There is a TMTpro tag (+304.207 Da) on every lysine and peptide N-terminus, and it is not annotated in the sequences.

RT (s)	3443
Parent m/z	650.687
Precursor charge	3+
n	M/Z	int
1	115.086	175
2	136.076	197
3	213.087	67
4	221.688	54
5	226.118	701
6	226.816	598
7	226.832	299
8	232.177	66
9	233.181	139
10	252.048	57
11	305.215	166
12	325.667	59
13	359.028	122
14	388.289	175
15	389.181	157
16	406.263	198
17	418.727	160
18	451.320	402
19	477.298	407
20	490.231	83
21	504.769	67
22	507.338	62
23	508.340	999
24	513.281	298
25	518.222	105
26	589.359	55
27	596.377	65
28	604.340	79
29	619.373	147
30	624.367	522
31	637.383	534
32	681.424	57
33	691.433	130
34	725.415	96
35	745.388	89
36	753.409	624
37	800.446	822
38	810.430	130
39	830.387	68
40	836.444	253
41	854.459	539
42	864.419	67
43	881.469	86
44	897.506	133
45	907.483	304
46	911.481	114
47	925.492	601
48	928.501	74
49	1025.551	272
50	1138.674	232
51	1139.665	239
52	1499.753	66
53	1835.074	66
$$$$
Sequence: TAFETAPQYEGK
Certainty: 99%
Modifications: only the fixed ones
Molecular formula: C76[13C]14H138N16[15N]4O27
Monoisotopic mass: 1949.0391 Da
Explained intensity: 71%
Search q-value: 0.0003
Labelled peaks:
451.320,y1
508.340,y2
637.383,y3
800.446,y4
928.501,y5
1025.551,y6
513.281,y6²⁺
406.263,b1
477.298,b2
624.367,b3
753.409,b4
854.459,b5
925.492,b6
619.373,y3-H2O
911.481,y5-NH3
504.769,y6-NH3²⁺
836.444,b5-H2O
907.483,b6-H2O
596.377,a3
725.415,a4
226.118,PQ internal
389.181,PQY internal
518.222,PQYE internal
136.076,Y immonium
305.215,cleaved tag

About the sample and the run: Enzyme used for proteolysis: trypsin. Note that the instrument was Orbitrap Fusion Lumos.